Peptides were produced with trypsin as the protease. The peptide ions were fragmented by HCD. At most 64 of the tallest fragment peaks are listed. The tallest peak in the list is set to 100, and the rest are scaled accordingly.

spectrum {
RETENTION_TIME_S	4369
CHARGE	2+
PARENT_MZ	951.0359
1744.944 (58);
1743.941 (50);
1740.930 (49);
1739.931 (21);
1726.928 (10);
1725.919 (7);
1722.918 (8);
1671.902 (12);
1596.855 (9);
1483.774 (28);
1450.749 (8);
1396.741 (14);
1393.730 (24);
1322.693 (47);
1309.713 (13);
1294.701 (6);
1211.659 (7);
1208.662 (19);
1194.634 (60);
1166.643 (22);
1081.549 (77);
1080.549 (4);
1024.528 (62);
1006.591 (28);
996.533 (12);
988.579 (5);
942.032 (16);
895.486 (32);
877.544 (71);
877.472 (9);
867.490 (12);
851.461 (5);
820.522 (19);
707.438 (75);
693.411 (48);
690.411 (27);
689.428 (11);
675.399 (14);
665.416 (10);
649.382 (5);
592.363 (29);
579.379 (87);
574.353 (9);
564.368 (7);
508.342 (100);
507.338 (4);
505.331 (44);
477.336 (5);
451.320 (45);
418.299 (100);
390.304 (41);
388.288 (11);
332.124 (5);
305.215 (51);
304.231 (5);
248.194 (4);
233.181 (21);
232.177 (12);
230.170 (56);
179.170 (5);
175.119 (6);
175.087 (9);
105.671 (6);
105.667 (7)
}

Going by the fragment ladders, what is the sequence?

At charge 2+, a precursor m/z of 951.0359 gives a neutral mass of 1900.057 Da.

With water plus a proton (19.018) as the starting point, the y ladder from the C-terminus reads:
y1 451.320: +432.302 = K(+304.21)
y2 508.342: +57.022 = G
y3 579.379: +71.037 = A
y4 707.438: +128.059 = Q
y5 820.522: +113.084 = L/I
y6 877.544: +57.022 = G
y7 1006.591: +129.047 = E
y 1208.662: +202.071 = a mass that would fit A + M, or D + S
y 1309.713: +101.051 = T
y 1396.741: +87.028 = S
y 1483.774: +87.033 = S
End of the y ladder to MH+: 417.29 = L/I with the terminal +304.21

The b-ion series, read from the N-terminus, with a start of 1.007 (one proton):
b1 418.299: +417.292 = L/I with the terminal +304.21
b2 505.331: +87.032 = S
b3 592.363: +87.032 = S
b4 693.411: +101.048 = T
b 895.486: +202.075 = a mass that would fit A + M, or D + S
b 1024.528: +129.042 = E
b 1081.549: +57.021 = G
b 1194.634: +113.085 = L/I
b 1322.693: +128.059 = Q
b 1393.730: +71.037 = A
b 1450.749: +57.019 = G
Gap from the last b ion to MH+ - H2O: 432.30 = K(+304.21)

Putting the steps together: [TMTpro]-LSST(202.075 Da)EGLQAGK[TMTpro]. This is not a full sequence. L = Leu or Ile.

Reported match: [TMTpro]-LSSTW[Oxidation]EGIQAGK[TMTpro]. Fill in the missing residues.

W[Oxidation] accounts for the 202.075 gap (calc. 202.074).
Whole peptide: calculated 1900.055 Da, measured 1900.057.

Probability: 90%
What each peak is:
* 305.215 = cleaved tag
* 332.124 = internal W[Oxidation]E
* 390.304 = a1
* 418.299 = b1
* 451.320 = y1
* 477.336 = a2
* 505.331 = b2
* 508.342 = y2
* 564.368 = a3
* 574.353 = b3-H2O
* 579.379 = y3
* 592.363 = b3
* 665.416 = a4
* 675.399 = b4-H2O
* 689.428 = y4-H2O
* 690.411 = y4-NH3
* 693.411 = b4
* 707.438 = y4
* 820.522 = y5
* 867.490 = a5
* 877.472 = b5-H2O
* 877.544 = y6
* 895.486 = b5
* 942.032 = precursor-H2O 2+
* 988.579 = y7-H2O
* 996.533 = a6
* 1006.591 = y7
* 1024.528 = b6
* 1081.549 = b7
* 1166.643 = a8
* 1194.634 = b8
* 1208.662 = y8
* 1294.701 = a9
* 1309.713 = y9
* 1322.693 = b9
* 1393.730 = b10
* 1396.741 = y10
* 1450.749 = b11
* 1483.774 = y11